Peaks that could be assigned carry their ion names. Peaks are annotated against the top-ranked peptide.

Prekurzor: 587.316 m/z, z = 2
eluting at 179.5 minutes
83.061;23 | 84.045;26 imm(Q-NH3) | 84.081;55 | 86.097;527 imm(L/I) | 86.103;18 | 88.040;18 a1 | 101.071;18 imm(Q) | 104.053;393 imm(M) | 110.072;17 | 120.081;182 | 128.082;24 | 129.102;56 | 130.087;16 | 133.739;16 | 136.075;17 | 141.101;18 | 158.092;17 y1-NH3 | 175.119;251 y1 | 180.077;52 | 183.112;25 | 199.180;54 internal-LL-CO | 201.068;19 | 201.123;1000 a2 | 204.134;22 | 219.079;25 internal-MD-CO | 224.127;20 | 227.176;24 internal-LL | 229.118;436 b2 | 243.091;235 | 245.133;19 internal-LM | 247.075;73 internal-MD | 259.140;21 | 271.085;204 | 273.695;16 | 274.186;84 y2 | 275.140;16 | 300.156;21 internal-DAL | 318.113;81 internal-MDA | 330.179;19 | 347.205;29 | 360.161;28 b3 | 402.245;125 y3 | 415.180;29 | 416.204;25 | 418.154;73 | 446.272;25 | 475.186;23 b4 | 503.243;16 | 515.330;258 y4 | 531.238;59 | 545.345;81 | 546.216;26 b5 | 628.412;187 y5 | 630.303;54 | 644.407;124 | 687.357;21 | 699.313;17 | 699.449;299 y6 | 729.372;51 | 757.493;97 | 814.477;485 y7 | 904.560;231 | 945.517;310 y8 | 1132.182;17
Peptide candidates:
* DLMDALLQVR | high
Elemental formula: C50H88N14O16S; Share of listed intensity explained: 70%; Bonds covered: 8 of 9; Order not shown by the fragments: D1-L2

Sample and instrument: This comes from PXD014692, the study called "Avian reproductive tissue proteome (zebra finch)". The sample originates from Taeniopygia guttata. Conditions of this sample: run type: fraction series; extract: RIPA buffer protein extract, SDS-PAGE in-gel tryptic digest. The digest was prepared with trypsin. The instrument in this experiment was Q Exactive; ions were fragmented by HCD.